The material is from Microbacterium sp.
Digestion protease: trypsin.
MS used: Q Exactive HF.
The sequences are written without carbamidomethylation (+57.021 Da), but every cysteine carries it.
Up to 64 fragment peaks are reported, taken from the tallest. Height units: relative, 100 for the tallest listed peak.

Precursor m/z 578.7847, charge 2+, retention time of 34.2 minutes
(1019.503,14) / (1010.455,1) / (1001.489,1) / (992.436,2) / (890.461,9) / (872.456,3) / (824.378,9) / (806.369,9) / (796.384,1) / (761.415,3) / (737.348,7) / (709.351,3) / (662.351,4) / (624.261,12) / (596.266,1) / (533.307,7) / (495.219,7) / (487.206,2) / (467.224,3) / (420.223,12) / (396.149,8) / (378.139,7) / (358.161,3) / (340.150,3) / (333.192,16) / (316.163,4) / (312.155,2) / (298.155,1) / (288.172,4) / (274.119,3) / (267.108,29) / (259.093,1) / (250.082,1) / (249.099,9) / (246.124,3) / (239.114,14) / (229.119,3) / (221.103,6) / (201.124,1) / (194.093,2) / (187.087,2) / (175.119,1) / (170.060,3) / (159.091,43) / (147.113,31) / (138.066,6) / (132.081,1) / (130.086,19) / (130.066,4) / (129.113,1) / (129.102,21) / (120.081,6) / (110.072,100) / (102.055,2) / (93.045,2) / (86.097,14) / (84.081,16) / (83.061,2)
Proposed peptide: HEEVELSWK
How sure: 99%
Other candidates: none
PTMs: none
Calculated mass: 1155.5560 Da
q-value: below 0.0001
Observed mass: 1155.555 Da
Annotation:
147.113  y1
333.192  y2
420.223  y3
533.307  y4
662.351  y5
761.415  y6
890.461  y7
1019.503  y8
267.108  b2
396.149  b3
495.219  b4
624.261  b5
737.348  b6
824.378  b7
1010.455  b8
129.102  y1-H2O
130.086  y1-NH3
316.163  y2-NH3
872.456  y7-H2O
1001.489  y8-H2O
249.099  b2-H2O
378.139  b3-H2O
806.369  b7-H2O
239.114  a2
467.224  a4
596.266  a5
709.351  a6
796.384  a7
201.124  int LS
229.119  int EV
246.124  int SW-CO
259.093  int EE
274.119  int SW
340.150  int EEV-H2O
358.161  int EEV
487.206  int EEVE
84.081  imm(K-NH3)
86.097  imm(L/I)
102.055  imm(E)
110.072  imm(H)
159.091  imm(W)